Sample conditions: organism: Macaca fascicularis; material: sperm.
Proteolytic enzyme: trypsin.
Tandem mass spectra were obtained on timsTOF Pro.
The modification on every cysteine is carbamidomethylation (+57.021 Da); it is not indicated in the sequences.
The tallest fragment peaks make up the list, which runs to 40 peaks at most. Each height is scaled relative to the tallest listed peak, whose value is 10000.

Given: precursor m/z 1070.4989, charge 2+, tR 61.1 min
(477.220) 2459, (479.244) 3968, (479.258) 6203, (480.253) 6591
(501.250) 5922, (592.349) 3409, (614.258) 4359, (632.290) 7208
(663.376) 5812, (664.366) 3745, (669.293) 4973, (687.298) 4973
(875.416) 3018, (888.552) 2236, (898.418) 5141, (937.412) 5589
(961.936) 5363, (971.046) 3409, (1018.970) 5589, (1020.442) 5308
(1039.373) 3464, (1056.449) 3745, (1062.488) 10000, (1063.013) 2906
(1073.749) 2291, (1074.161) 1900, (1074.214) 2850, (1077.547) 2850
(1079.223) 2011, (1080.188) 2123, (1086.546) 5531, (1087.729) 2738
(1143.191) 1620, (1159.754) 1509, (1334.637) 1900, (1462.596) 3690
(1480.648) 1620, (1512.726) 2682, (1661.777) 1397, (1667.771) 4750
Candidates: {"INCLEGTHEFFEAIGFQK": "probable, 90%"}
Elemental formula: C97H142N24O29S | Calculated monoisotopic mass: 2139.0095 Da | Precursor error: -12.3 ppm | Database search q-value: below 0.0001 | Precursor neutral mass: 2138.983 Da | Order taken from the database: I1-L4, E5-E9, F10-E12, G15-K18
Annotation:
y4: 479.258
b4: 501.250
y5: 592.349
y6: 663.376
b6-18: 669.293
y9: 1086.546
y11-18: 1334.637
b14: 1661.777